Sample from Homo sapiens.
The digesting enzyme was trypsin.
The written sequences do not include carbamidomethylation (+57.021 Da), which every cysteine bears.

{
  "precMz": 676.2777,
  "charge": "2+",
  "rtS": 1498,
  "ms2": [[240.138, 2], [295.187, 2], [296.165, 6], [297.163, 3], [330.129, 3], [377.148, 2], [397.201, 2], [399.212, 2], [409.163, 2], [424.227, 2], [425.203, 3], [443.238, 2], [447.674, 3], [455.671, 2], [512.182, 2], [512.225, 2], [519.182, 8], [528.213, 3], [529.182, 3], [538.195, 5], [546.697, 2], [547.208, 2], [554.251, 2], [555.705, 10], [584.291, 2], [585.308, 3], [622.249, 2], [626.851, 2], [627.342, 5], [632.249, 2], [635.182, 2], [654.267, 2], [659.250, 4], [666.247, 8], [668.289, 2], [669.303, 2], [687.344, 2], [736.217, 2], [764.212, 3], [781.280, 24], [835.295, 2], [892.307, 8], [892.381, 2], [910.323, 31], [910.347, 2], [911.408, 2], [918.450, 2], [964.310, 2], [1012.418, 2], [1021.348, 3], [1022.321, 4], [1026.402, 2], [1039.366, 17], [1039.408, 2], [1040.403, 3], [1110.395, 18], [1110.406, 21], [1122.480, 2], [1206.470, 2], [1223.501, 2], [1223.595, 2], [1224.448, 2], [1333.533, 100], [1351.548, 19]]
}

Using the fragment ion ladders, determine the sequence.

For the precursor at m/z 676.2777 in charge state 2+, the neutral mass is 1350.541 Da.

y series, read from the C-terminus, beginning at water plus a proton (19.018):
y ion 519.182: +500.164 = a gap of unknown composition
y ion 666.247: +147.065 = F
y ion 781.280: +115.033 = D
y ion 910.323: +129.043 = E
y ion 1039.366: +129.043 = E
y ion 1110.406: +71.040 = A
y ion 1223.501: +113.095 = L/I
MH+ exceeds the last y ion by 128.05, corresponding to Q

Sequence with mass gaps: QLAEEDF<gap 500.164>. Mass does not tell L from I, so L stands for either.

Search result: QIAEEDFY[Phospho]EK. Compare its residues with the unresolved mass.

Y[Phospho]EK weighs 500.167, for the gap of 500.164.
Peptide mass: 1350.538 Da (calculated).

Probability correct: 0.99
Peaks accounted for: b3-NH3 at 296.165, internal AEE at 330.129, b4-H2O at 424.227, b4-NH3 at 425.203, y6^2+ at 455.671, y3 at 519.182, y8-H2O^2+ at 546.697, b5-NH3 at 554.251, y8^2+ at 555.705, y4 at 666.247, b6-H2O at 668.289, y5 at 781.280, y6-H2O at 892.307, y6 at 910.323, y7-H2O at 1021.348, y7-NH3 at 1022.321, y7 at 1039.366, y8 at 1110.406, y9-NH3 at 1206.470, y9 at 1223.501, prec at 1351.548